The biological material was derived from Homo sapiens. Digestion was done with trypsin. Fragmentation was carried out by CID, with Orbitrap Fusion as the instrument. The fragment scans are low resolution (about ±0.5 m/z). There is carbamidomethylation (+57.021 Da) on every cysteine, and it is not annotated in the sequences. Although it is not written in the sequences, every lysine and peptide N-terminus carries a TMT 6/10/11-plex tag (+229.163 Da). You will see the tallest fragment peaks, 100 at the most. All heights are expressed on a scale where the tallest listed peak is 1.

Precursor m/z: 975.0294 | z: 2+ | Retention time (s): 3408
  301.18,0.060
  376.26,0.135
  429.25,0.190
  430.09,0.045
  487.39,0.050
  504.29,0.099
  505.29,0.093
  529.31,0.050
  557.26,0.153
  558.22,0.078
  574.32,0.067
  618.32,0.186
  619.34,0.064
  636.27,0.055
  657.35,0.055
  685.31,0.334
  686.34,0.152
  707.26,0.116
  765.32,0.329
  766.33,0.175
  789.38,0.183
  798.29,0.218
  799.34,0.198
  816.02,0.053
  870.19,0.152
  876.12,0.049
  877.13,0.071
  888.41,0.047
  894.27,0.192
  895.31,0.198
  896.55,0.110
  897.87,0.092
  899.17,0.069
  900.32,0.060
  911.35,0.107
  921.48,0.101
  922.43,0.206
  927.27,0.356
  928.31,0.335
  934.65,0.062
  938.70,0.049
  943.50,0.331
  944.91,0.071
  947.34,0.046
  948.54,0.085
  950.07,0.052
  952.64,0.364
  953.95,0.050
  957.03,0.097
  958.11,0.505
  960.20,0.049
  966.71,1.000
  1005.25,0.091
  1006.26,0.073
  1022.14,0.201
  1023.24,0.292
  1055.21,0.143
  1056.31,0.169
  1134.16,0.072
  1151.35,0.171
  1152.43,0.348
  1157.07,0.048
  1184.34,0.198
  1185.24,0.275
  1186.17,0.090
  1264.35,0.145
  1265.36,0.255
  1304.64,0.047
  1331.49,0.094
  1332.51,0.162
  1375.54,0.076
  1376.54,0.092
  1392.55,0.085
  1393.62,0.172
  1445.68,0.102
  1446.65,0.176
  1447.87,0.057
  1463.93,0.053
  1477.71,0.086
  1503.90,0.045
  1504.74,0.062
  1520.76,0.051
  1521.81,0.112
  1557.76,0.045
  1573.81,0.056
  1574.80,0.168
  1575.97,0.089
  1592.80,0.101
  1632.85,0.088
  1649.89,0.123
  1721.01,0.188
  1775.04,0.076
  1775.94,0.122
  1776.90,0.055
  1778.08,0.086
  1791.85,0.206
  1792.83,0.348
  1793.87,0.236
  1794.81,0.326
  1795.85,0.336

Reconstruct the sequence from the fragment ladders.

In neutral form, the 2+ precursor at m/z 975.0294 has a mass of 1948.044 Da.

y series | from C-terminus | start H2O + H+ (19.018):
y1 376.26: +357.24 = K(+229.16)
y2 504.29: +128.03 = Q
y3 618.32: +114.03 = N
y4 765.32: +147.00 = F
y5 894.27: +128.95 = E
y6 1022.14: +127.87 = Q
y7 1151.35: +129.21 = E
y8 1264.35: +113.00 = L/I
y9 1392.55: +128.20 = Q
y10 1520.76: +128.21 = Q
Delta mass, final y ion to intact peptide (MH+): 428.29 = tentatively A + Q, after taking off the terminal +229.16, order unknown

b series read N-terminus first; origin at a proton (1.007):
b1 301.18: +300.17 = A with the terminal +229.16
b2 429.25: +128.07 = Q
b3 557.26: +128.01 = Q
b4 685.31: +128.05 = Q
b5 798.29: +112.98 = L/I
b6 927.27: +128.98 = E
b7 1055.21: +127.94 = Q
b8 1184.34: +129.13 = E
b9 1331.49: +147.15 = F
b10 1445.68: +114.19 = N
b11 1573.81: +128.13 = Q
Whole peptide (MH+, less water) minus the last b ion: 357.23 = K(+229.16)

The matched sequence, AQQQLEQEFNQK, has a theoretical mass of 1948.042 Da. Note that the steps do not separate L from I.

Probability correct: 99%
Ions assigned: {"966.71": "prec-NH3++", "927.27": "b6", "685.31": "b4", "765.32": "y4", "798.29": "b5", "1022.14": "y6", "1184.34": "b8", "894.27": "y5", "429.25": "b2", "618.32": "y3", "766.33": "y4 isotope", "1151.35": "y7", "557.26": "b3", "686.34": "b4 isotope", "1264.35": "y8", "1055.21": "b7", "376.26": "y1", "1445.68": "b10", "504.29": "y2", "1331.49": "b9", "1005.25": "y6-NH3", "1392.55": "y9", "1375.54": "y9-NH3", "1006.26": "y6-NH3 isotope", "619.34": "y3 isotope", "301.18": "b1", "1573.81": "b11", "657.35": "a4", "1520.76": "y10", "529.31": "a3", "430.09": "b2 isotope"}